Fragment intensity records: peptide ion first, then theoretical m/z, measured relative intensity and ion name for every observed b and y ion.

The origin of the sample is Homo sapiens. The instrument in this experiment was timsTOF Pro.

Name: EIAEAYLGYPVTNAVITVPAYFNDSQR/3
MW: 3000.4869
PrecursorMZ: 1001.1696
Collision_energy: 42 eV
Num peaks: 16
390.210 62 y3
443.214 80 b4
549.254 78 y9 2+
619.279 53 y5
649.312 98 y11 2+
677.314 94 b6
755.388 100 y13 2+
766.348 29 y6
790.398 87 b7
847.420 45 b8
929.411 76 y7
1000.448 52 y8
1010.483 64 b9
1097.501 90 y9
1107.536 44 b10
1297.617 23 y11

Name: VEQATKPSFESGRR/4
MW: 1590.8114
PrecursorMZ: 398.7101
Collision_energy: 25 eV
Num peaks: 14
376.196 79 y6 2+
419.712 75 y7 2+
421.224 9 b8 2+
428.214 56 b4
468.238 78 y8 2+
475.274 40 y4
529.262 73 b5
532.286 73 y9 2+
582.810 80 y10 2+
604.316 100 y5
618.328 72 y11 2+
709.357 46 b13 2+
751.385 47 y6
935.469 40 y8

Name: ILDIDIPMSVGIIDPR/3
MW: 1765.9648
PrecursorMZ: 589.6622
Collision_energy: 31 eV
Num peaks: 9
272.172 56 y2
342.202 66 b3
500.283 36 y4
542.795 61 y10 2+
570.313 46 b5
670.388 100 y6
683.397 45 b6
987.529 26 y9
1084.582 39 y10

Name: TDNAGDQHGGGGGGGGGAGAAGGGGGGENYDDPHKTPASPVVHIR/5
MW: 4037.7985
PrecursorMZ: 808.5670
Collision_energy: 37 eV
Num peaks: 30
217.082 51 b2
331.125 52 b3
360.729 65 y6 2+
425.262 52 y3
488.290 27 y9 2+
524.330 46 y4
574.210 88 b6
591.232 47 b14 2+
623.399 38 y5
648.253 60 b16 2+
676.764 42 b17 2+
712.283 69 b18 2+
719.917 48 y13 2+
720.452 57 y6
740.793 100 b19 2+
807.484 19 y7
811.831 44 b21 2+
834.944 62 y15 2+
839.328 38 b8
916.476 74 y16 2+
953.371 27 b10
973.498 69 y17 2+
975.573 51 y9
1076.621 25 y10
1123.551 60 y21 2+
1180.573 61 y23 2+
1209.083 75 y24 2+
1238.478 56 b15
1352.521 43 b17
1480.580 34 b19

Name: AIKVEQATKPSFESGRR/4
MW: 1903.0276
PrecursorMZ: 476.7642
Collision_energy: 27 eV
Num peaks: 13
412.292 60 b4
468.238 91 y8 2+
475.274 65 y4
582.810 37 y10 2+
604.316 26 y5
618.328 60 y11 2+
682.357 100 y12 2+
740.430 15 b7
746.879 57 y13 2+
787.415 54 b15 2+
796.413 24 y14 2+
841.478 63 b8
935.469 20 y8

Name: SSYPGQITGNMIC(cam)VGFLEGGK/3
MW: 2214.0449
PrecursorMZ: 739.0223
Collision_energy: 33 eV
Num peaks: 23
261.156 26 y3
338.135 20 b3
390.198 42 y4
435.187 31 b4
483.739 40 y9 2+
503.282 42 y5
540.281 30 y10 2+
620.267 25 b6
650.351 39 y6
707.372 100 y7
733.352 35 b7
798.400 14 y15 2+
806.441 52 y8
834.399 20 b8
862.429 41 y16 2+
891.421 32 b9
939.466 46 y18 2+
966.471 66 y9
1005.464 23 b10
1079.555 7 y10
1136.504 24 b11
1249.588 16 b12
1482.708 20 y14

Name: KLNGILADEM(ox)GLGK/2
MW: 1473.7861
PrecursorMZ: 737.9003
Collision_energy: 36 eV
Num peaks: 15
204.134 100 y2
317.218 58 y3
356.229 75 b3
374.240 55 y4
521.275 56 y5
526.335 75 b5
639.419 84 b6
650.318 60 y6
710.456 34 b7
765.345 24 y7
825.483 82 b8
836.382 43 y8
949.466 39 y9
954.525 65 b9
1233.614 64 y12

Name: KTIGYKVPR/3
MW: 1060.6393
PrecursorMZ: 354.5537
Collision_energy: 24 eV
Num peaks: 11
272.172 60 y2
360.214 100 y6 2+
371.240 100 y3
416.756 57 y7 2+
467.279 94 y8 2+
499.335 9 y4
563.319 47 b5
662.398 61 y5
691.414 56 b6
719.420 100 y6
832.504 54 y7

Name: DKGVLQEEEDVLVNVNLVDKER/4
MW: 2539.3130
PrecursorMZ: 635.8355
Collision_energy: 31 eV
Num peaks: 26
380.222 43 y6 2+
400.219 100 b4
432.257 27 y3
437.243 42 y7 2+
450.227 65 b8 2+
513.303 46 b5
543.799 56 y9 2+
547.283 56 y4
572.262 22 b10 2+
593.333 92 y10 2+
641.362 54 b6
646.352 45 y5
649.875 61 y11 2+
699.409 37 y12 2+
756.923 50 y13 2+
759.436 64 y6
770.404 23 b7
873.479 31 y7
899.447 23 b8
972.547 35 y8
1028.490 36 b9
1086.590 10 y9
1143.516 31 b10
1185.659 24 y10
1242.585 31 b11
1355.669 38 b12

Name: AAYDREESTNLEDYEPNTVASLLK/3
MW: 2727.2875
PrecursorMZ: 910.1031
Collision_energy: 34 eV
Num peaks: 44
260.197 15 y2
306.145 10 b3
366.237 18 y7 2+
373.281 15 y3
421.172 7 b4
460.313 11 y4
461.699 12 b8 2+
471.785 70 y9 2+
531.350 20 y5
536.306 2 y10 2+
569.244 18 b10 2+
577.273 13 b5
625.786 46 b11 2+
630.419 4 y6
675.351 17 y12 2+
690.307 20 b12 2+
706.315 7 b6
731.466 16 y7
739.872 11 y13 2+
747.821 25 b13 2+
796.414 17 y14 2+
829.352 40 b14 2+
835.358 32 b7
845.509 19 y8
893.874 39 b15 2+
922.390 16 b8
942.400 17 b16 2+
942.562 100 y9
947.476 15 y17 2+
1023.438 10 b9
1049.945 12 b18 2+
1071.604 18 y10
1099.480 5 b19 2+
1134.998 9 b20 2+
1137.481 17 b10
1234.668 13 y11
1235.056 6 b22 2+
1250.565 9 b11
1291.598 9 b23 2+
1293.614 12 y22 2+
1349.695 10 y12
1379.607 7 b12
1478.737 2 y13
1494.634 10 b13